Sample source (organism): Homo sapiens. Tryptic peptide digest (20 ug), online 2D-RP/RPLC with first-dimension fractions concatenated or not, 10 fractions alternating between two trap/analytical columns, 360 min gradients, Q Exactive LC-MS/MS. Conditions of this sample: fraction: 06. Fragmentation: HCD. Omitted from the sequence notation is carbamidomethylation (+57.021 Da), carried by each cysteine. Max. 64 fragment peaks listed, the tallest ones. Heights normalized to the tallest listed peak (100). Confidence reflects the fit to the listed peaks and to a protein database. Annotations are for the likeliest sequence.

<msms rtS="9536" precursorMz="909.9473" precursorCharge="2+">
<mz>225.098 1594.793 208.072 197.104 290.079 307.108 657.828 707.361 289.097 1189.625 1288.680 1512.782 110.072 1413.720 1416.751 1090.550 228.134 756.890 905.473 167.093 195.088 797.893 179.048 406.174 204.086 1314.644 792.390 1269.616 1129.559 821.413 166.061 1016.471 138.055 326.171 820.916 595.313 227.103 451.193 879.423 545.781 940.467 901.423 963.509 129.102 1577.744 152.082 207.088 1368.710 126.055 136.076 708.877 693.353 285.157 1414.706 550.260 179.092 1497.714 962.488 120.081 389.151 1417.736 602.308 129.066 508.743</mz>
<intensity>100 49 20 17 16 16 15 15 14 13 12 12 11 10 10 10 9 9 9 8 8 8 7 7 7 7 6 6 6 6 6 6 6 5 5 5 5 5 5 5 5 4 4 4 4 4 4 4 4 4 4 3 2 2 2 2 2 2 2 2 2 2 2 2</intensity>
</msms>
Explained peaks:
* 179.048 = y1
* 307.108 = y2
* 406.174 = y3
* 940.467 = y8
* 1269.616 = y11
* 1368.710 = y12
* 1497.714 = y13
* 1594.793 = y14
* 797.893 = y14++
* 225.098 = b2
* 451.193 = b4
* 550.260 = b5
* 879.423 = b8
* 1016.471 = b9
* 508.743 = b9++
* 1129.559 = b10
* 1314.644 = b12
* 657.828 = b12++
* 1413.720 = b13
* 707.361 = b13++
* 1512.782 = b14
* 756.890 = b14++
* 820.916 = b15++
* 289.097 = y2-H2O
* 290.079 = y2-NH3
* 389.151 = y3-NH3
* 1577.744 = y14-NH3
* 207.088 = b2-H2O
* 197.104 = a2
* 901.423 = prec-NH3++
* 227.103 = int(PE)
* 228.134 = int(QV)
* 285.157 = int(GQV)
* 326.171 = int(PEV)
* 110.072 = immonium H
* 821.413 = b15++ M+1
Shortlist:
1. SHPEVSIEHLGQVVQC (confidence 99%)
Elemental formula: C77H123N23O26S; Monoisotopic mass: 1817.8730 Da; Precursor mass error: +3.9 ppm; Explained intensity: 71%; Backbone bonds with an ion: 11 of 15; Source protein: Mucin-5AC (MUC5AC, P98088); Organism: Homo sapiens; Measured neutral mass: 1817.880 Da; Residues the ladder does not order: S1-H2, S6-E8, G11-Q12